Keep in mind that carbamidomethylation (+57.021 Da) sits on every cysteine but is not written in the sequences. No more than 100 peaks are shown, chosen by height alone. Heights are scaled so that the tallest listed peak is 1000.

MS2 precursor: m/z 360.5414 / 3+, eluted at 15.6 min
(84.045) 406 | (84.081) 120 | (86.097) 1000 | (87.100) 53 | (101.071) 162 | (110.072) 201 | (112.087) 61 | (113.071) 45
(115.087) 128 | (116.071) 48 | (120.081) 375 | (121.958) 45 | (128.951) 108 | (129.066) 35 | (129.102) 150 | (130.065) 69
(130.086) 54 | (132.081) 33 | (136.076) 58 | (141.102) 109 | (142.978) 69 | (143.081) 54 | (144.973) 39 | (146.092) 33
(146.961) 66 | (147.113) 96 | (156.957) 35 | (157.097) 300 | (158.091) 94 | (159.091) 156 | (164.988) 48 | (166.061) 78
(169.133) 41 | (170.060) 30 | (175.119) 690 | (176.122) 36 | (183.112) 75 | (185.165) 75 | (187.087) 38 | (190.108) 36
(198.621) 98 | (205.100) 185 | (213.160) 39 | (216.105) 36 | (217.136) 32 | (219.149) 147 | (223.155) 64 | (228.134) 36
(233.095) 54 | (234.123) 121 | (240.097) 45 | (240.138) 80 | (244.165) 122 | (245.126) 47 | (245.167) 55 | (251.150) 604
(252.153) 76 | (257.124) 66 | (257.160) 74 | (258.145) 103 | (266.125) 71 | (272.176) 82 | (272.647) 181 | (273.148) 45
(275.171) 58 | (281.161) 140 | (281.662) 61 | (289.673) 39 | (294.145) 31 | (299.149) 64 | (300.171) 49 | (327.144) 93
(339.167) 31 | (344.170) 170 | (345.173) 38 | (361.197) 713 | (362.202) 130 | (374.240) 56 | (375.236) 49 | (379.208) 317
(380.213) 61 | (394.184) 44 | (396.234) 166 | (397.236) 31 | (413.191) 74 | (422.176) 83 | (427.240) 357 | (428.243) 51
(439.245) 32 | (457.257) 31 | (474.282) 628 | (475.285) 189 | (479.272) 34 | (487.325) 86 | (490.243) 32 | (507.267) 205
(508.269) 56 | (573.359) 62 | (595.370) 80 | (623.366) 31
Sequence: LHQQVLWR - 90%
Elemental formula: C50H78N16O11
Calculated mass: 1078.6036 Da
Precursor mass error: -1.1 ppm
Intensity explained: 48%
Cleavages seen: 5 of 7
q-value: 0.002
Protein's organism: Homo sapiens
Peak annotations: Q-NH3 immonium = 84.045, L/I immonium = 86.097, L/I immonium 13C = 87.100, Q immonium = 101.071, H immonium = 110.072, R-NH3 immonium = 112.087, y1-NH3 = 158.091, W immonium = 159.091, y1 = 175.119, y1 13C = 176.122, int. VL-CO = 185.165, b3++ = 190.108, int. VL = 213.160, a2 = 223.155, int. QV = 228.134, b2 = 251.150, b2 13C = 252.153, int. QQ = 257.124, int. HQ = 266.125, int. LW-CO = 272.176, int. LW = 300.171, y2-NH3 = 344.170, y2-NH3 13C = 345.173, b3 = 379.208, b3 13C = 380.213, int. HQQ = 394.184, y3-NH3 = 457.257, y3 = 474.282, y3 13C = 475.285, a4 = 479.272, b4-NH3 = 490.243, b4 = 507.267, b4 13C = 508.269

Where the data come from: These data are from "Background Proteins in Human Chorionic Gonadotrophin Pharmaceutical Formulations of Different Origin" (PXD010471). The sample was taken from Homo sapiens. The digesting enzyme was trypsin. The peptide ions were fragmented by HCD; the mass spectrometer was Q Exactive.